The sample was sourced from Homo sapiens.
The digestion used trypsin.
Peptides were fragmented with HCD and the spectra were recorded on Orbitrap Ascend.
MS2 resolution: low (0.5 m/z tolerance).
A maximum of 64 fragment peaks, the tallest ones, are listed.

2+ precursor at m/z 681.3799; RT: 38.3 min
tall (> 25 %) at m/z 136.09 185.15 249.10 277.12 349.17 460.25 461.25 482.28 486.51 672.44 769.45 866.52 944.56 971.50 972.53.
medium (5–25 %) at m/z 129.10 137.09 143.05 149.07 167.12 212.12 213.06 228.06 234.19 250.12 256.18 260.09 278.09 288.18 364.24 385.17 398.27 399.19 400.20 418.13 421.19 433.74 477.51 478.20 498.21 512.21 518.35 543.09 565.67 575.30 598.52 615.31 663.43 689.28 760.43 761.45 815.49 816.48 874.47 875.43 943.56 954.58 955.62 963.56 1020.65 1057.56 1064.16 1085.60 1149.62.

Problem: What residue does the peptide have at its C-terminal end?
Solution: Lysine, symbol K.

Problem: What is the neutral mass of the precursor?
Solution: With 1.00728 as the proton mass, (m/z − 1.00728) × 2 = 1360.745 Da.

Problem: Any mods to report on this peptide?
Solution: Yep: a heavy SILAC label on K13.

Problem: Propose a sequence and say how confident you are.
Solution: LVEGPPPPPEPPK[Label:13C(6)15N(2)]
Est. probability: 0.99
Other possibilities: none

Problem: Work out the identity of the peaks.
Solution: 185.15 -> a2, 213.06 -> b2, 234.19 -> y2-H2O, 349.17 -> y3, 385.17 -> y7++, 433.74 -> y8++, 460.25 -> y4-H2O, 482.28 -> y9++, 769.45 -> y7, 866.52 -> y8, 963.56 -> y9, 1020.65 -> y10, 1149.62 -> y11

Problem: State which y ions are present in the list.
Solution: y3, y7, y8, y9, y10 and y11.

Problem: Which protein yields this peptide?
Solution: Large ribosomal subunit protein uL22m (MRPL22, Q9NWU5), residues 172 to 184.